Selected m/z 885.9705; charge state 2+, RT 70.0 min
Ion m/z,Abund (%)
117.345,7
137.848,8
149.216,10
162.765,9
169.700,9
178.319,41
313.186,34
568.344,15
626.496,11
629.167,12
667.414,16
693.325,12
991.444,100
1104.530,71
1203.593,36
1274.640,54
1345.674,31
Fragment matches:
| m/z | ion |
|---|---|
| 991.44 | y9 |
| 1104.53 | y10 |
| 1203.59 | y11 |
| 1274.64 | y12 |
| 1345.67 | y13 |
| 313.19 | b3 |
| 568.34 | b6 |
| 667.41 | b7 |
Top candidate: IAQLAAVLPGSYAEPDR
Estimated probability: 90%
Alternative assignments: none close
Modified residues: none; Calculated monoisotopic mass: 1769.9312 Da; Error: -2.7 ppm; Measured neutral mass: 1769.926 Da; Residues the ladder does not order: I1-Q3, P9-R17

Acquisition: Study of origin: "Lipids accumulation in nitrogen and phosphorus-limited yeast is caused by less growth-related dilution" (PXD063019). The study covers Yarrowia lipolytica and Rhodotorula toruloides. Sample details: strain: IFO0880; material: cells; method: label-free data-dependent acquisition, Orbitrap Fusion Lumos. Digestion of the proteins employed trypsin. The fragmentation method was HCD.